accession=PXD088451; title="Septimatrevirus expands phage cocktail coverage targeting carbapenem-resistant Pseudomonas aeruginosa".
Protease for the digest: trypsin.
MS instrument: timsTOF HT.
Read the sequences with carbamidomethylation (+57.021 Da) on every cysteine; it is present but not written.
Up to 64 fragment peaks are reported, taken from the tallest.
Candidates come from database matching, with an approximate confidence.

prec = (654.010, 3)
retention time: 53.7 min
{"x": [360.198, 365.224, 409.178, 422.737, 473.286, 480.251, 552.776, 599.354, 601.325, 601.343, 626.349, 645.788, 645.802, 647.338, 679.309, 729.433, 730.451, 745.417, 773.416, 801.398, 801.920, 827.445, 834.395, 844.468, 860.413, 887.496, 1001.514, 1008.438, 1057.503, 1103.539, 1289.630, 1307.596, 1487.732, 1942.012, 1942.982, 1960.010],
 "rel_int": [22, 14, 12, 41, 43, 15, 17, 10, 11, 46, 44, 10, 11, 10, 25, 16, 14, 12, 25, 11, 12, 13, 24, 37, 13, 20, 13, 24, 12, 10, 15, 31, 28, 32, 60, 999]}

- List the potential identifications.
  AMRPVAFIDDDKQIANR, probability 99%

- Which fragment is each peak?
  [(360.198, "y3"), (365.224, "y6(2+)"), (422.737, "y7(2+)"), (473.286, "y4"), (480.251, "y8(2+)"), (601.343, "y5"), (626.349, "b6"), (729.433, "y6"), (745.417, "a7"), (773.416, "b7"), (827.445, "y7-NH3"), (844.468, "y7"), (1001.514, "b9"), (1057.503, "y9-NH3"), (1487.732, "b13"), (1960.010, "prec")]

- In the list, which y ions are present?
  y3, y4, y5, y6, y7 and y8.

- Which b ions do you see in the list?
  b6, b7, b9 and b13.

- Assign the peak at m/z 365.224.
  The peak at m/z 365.224 belongs to y6(2+), i.e. the last 6 residues (KQIANR), charge 2+.